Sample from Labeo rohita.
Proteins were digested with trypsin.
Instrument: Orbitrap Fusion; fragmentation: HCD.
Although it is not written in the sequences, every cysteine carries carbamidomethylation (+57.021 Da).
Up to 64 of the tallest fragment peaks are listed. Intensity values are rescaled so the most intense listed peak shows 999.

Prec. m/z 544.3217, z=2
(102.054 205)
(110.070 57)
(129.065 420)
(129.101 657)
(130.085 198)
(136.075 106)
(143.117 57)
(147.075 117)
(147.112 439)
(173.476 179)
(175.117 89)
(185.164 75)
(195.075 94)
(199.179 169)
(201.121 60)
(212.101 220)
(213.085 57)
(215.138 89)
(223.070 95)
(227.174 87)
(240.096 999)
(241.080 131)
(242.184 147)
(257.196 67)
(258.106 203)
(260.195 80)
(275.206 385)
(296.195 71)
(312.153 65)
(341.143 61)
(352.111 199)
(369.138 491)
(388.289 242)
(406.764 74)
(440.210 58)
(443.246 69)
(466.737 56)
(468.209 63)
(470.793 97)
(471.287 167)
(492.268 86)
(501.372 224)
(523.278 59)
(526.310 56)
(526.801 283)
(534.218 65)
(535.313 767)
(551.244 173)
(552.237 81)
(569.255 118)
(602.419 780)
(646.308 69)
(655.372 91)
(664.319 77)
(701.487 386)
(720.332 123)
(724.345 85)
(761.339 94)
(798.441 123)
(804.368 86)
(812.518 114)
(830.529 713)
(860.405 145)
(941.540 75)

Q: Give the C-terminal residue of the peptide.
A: K (lysine).

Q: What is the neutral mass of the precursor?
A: Computed: 1086.629 Da. Method: (m/z − 1.00728) × 2.

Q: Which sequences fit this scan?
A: EQEVTLLKK
Est. probability: 99%

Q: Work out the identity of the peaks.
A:
102.054 → a1
129.101 → y1-H2O
130.085 → y1-NH3
147.112 → y1
199.179 → internal-LL-CO
201.121 → internal-VT
215.138 → internal-TL
227.174 → internal-LL
240.096 → b2-H2O
241.080 → b2-NH3
242.184 → internal-LK
257.196 → y2-H2O
258.106 → b2
275.206 → y2
369.138 → b3-H2O
388.289 → y3
406.764 → y7-H2O 2+
443.246 → internal-EVTL
468.209 → b4-H2O
470.793 → y8-H2O 2+
471.287 → y8-NH3 2+
501.372 → y4
535.313 → parent-H2O 2+
569.255 → b5-H2O
602.419 → y5
701.487 → y6
812.518 → y7-H2O
830.529 → y7

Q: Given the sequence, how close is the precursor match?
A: That is an error of +0.3 ppm, since the calculated m/z is 544.3215.